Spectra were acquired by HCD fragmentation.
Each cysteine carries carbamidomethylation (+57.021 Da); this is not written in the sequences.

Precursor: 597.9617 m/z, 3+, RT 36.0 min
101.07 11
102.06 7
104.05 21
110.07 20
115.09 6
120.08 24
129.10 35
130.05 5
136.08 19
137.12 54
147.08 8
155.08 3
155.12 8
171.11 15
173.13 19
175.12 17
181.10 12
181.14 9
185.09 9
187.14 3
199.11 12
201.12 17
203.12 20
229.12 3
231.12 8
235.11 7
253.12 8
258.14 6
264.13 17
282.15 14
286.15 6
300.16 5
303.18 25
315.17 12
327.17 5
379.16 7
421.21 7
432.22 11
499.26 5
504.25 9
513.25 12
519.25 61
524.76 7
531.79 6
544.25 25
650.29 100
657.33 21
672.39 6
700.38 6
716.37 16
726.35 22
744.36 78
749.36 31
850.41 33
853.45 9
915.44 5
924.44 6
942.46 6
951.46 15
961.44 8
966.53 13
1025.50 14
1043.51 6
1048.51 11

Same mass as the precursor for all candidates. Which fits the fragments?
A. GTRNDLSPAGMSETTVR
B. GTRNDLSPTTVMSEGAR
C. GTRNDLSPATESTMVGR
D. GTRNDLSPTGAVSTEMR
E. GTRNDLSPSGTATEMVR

Choice B, GTRNDLSPTTVMSEGAR. Matching b and y ions: 9 for A, 16 for B, 9 for C, 11 for D and 10 for E.

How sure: secure
Peak annotations:
- 650.29: y6
- 744.36: b7
- 519.25: y5
- 850.41: y8
- 749.36: y7
- 544.25: b5
- 303.18: y3
- 726.35: b7-H2O
- 104.05: immonium M
- 657.33: b6
- 203.12: int VM-CO
- 173.13: int LS-CO
- 201.12: int LS
- 175.12: y1
- 716.37: a7
- 171.11: int PT-CO
- 951.46: y9
- 1025.50: b10-H2O
- 282.15: int PTT-H2O
- 181.10: int PT-H2O
- 513.25: b10-H2O^2+
- 199.11: int PT
- 1048.51: y10
- 432.22: y4
- 185.09: int SP
- 231.12: int VM
- 102.06: immonium E
- 524.76: y10^2+
- 421.21: b8^2+
- 942.46: b9
- 286.15: y3-NH3
- 1043.51: b10
- 924.44: b9-H2O
- 300.16: int PTT
- 229.12: int DL